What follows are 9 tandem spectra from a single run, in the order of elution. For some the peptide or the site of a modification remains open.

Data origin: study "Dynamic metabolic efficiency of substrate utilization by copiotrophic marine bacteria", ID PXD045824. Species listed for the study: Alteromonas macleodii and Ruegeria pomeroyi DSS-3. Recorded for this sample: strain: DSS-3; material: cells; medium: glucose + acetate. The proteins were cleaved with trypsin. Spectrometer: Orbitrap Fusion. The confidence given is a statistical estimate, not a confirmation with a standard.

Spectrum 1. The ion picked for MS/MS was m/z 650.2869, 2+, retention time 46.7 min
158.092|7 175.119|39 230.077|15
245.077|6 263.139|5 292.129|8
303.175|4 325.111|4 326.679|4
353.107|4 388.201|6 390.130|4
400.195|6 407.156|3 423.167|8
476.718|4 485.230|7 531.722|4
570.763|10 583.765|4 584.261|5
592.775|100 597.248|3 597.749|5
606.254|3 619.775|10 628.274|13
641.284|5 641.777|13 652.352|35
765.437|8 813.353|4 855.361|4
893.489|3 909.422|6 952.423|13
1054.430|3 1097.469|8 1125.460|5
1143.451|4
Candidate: unidentified

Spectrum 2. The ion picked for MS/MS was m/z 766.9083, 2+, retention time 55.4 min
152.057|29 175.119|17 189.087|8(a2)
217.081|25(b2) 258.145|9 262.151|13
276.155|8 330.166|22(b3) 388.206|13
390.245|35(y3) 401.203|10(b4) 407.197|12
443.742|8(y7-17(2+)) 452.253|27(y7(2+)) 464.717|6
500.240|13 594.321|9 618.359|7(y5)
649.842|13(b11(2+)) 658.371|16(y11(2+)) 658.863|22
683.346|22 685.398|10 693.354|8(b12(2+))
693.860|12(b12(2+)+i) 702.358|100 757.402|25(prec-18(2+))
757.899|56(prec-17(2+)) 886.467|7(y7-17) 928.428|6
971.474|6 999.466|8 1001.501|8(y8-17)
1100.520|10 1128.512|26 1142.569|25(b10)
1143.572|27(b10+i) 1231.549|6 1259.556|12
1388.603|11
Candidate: SELAIDREIDRSK at M+1 - very strong, 99%
PTMs: none
Share of listed intensity explained: 48%
Cleavages seen: 8 of 12
Order not fixed by the main ion series: S1-E2, I5-D6, R7-E8, I9-D10

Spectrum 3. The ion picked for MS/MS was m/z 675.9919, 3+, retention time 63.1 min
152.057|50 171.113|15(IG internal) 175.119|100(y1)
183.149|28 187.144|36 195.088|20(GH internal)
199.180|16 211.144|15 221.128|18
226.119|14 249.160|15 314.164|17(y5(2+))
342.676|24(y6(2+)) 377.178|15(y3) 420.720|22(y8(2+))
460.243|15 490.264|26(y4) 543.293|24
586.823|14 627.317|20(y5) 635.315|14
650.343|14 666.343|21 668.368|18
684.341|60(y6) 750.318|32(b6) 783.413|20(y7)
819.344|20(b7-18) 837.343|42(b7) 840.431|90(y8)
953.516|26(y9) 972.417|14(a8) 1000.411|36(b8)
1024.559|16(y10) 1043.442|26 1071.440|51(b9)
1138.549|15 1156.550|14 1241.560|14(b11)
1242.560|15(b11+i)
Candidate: RYNNSDSYAIGVGHLSDR at M+2 - very strong, 99%
PTMs: none
Share of listed intensity explained: 65%
Cleavages seen: 11 of 17
Order not fixed by the main ion series: R1-D6, S16-D17

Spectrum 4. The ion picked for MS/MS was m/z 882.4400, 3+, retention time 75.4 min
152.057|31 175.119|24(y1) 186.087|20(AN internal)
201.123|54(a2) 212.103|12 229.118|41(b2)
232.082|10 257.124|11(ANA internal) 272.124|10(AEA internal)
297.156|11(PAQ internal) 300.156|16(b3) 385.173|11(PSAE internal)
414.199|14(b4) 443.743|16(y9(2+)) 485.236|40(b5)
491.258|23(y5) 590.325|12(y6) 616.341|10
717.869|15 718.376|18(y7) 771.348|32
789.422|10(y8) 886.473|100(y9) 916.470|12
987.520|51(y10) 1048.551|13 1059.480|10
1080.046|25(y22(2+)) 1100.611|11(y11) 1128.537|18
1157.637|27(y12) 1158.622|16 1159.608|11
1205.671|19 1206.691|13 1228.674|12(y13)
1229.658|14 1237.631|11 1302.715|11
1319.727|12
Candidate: DIANAPSAEKAM(ox)AEAGITPAQVTGTGR at M+2 - very strong, 99%
PTMs: oxidation on M12
Share of listed intensity explained: 67%
Cleavages seen: 14 of 26
Order not fixed by the main ion series: D1-I2, P6-E14, T23-G26

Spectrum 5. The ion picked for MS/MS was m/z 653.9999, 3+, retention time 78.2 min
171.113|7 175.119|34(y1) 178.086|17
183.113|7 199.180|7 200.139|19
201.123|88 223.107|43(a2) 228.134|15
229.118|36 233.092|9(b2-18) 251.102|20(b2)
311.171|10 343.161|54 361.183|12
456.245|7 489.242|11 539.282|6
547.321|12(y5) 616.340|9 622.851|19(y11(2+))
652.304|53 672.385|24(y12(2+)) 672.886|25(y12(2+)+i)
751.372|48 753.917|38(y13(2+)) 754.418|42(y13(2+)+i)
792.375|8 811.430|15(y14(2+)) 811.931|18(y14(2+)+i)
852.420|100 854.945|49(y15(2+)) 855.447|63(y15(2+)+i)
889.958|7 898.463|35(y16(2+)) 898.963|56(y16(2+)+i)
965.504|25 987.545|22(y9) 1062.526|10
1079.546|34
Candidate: YSSDYVTRPLTETGITR at M+1 - very strong, 99%
PTMs: none
Share of listed intensity explained: 47%
Cleavages seen: 9 of 16
Order not fixed by the main ion series: T7-R8, P9-E12, T13-T16

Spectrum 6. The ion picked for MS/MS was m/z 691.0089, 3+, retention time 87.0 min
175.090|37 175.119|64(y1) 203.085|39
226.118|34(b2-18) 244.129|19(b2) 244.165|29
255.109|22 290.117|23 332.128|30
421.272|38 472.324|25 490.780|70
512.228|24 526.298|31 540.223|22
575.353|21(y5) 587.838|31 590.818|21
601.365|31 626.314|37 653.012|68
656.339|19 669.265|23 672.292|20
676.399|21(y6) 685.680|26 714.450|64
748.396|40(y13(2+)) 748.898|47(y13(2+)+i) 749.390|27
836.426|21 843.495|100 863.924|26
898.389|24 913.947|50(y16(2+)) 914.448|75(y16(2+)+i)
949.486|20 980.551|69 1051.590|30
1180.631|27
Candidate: DKTDDYRDISNATSLLSR at M+1 - strong, 90%
PTMs: none
Share of listed intensity explained: 26%
Cleavages seen: 5 of 17
Order not fixed by the main ion series: D1-K2, T3-D5, Y6-A12, S14-S17

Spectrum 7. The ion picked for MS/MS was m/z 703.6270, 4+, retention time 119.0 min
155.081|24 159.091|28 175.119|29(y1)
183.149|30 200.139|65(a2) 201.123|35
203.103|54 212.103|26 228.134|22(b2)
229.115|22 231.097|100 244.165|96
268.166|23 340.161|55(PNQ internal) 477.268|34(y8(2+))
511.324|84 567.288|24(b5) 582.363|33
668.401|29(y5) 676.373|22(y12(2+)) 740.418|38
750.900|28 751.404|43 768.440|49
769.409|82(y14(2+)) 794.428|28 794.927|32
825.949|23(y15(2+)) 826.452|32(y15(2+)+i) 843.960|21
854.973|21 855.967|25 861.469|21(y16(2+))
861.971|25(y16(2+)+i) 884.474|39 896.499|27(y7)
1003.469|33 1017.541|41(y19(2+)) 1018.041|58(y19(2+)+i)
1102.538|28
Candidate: NLPNQPLPSQAIGEGLLDGLDHVTRR at M+1 - strong, 90%
PTMs: none
Share of listed intensity explained: 38%
Cleavages seen: 11 of 25
Order not fixed by the main ion series: N1-L2, P3-Q5, P6-L7, P8-Q10, G13-E14, G15-D18, L20-D21, H22-R25

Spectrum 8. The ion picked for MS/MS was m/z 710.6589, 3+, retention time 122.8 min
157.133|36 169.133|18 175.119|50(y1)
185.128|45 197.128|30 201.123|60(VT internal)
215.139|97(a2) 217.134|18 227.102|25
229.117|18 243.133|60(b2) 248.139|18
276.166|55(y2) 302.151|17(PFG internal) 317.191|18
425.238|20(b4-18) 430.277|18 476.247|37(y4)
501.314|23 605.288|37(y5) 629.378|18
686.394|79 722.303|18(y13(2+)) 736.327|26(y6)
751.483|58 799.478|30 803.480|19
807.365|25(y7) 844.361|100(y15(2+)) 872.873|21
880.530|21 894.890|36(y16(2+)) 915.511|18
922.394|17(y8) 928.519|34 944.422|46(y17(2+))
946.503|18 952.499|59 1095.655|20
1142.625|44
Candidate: ELVTPFGLVDDDAMEAETR plus a sodium ion in place of a proton (+21.982 Da), site not determined - strong, 90%

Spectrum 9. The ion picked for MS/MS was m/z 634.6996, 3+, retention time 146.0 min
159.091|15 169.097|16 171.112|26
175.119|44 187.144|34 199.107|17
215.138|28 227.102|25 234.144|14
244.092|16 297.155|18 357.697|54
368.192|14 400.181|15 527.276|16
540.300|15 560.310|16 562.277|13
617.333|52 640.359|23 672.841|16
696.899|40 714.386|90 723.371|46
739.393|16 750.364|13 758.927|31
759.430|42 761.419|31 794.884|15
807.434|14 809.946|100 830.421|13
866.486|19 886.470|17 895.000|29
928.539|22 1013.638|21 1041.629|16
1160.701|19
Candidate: unknown